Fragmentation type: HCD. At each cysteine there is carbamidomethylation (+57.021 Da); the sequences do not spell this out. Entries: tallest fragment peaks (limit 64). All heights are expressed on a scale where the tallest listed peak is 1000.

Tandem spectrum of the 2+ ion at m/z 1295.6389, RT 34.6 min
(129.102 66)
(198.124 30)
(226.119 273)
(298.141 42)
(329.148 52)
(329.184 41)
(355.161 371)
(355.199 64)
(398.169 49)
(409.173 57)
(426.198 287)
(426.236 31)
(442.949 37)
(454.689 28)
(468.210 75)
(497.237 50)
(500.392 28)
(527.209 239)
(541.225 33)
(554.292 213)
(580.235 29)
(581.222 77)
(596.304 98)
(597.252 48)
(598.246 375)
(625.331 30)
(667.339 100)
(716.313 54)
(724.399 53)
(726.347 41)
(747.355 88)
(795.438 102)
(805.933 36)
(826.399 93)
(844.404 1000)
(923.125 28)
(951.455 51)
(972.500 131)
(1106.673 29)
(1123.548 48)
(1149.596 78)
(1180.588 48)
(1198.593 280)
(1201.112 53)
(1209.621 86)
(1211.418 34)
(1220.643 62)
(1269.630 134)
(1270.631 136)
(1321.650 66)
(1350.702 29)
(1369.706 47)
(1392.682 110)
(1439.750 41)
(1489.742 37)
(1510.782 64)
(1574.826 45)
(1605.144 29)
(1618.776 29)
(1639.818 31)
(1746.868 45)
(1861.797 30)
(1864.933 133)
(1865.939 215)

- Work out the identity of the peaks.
  747.355,y7
844.404,y8 +P
972.500,y9 +K
1198.593,y11 +PE
1269.630,y12 +A
1439.750,y14 +AV
1510.782,y15 +A
1639.818,y16 +E
1864.933,y18 +PQ
1209.621,y23++
398.169,b4
527.209,b5 +E
598.246,b6 +A
726.347,b7 +K
951.455,b9 +PQ
1321.650,b13
1392.682,b14 +A
1489.742,b15 +P
1618.776,b16 +E
1746.868,b17 +K
129.102,y1-H2O
826.399,y8-H2O
1180.588,y11-H2O
1350.702,y13-H2O
1201.112,y23-NH3++
580.235,b6-H2O
581.222,b6-NH3
198.124,internal PQ-CO
226.119,internal PQ
298.141,internal APE
329.148,internal QEA
329.184,internal EAK
355.161,internal PQE
355.199,internal PEK
426.198,internal PQEA
426.236,internal EAKP
468.210,internal PPASD
497.237,internal PQEAA
554.292,internal PQEAK
596.304,internal PQEAAV
597.252,internal PPASDE
1270.631,y12 isotope
1865.939,y18 isotope

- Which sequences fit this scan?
  - GDPQEAKPQEAAVAPEKPPASDETK, firm

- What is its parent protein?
  Myristoylated alanine-rich C-kinase substrate (MARCKS, P29966), residues 232 to 256.

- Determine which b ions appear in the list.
  b4, b5, b6, b7, b9, b13, b14, b15, b16 and b17.

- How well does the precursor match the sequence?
  The calculated m/z equals 1295.6352; accordingly, the error equals +2.9 ppm.

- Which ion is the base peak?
  The peak at m/z 844.404 is assigned to y8, which represents the last 8 residues (PPASDETK), charge 1+.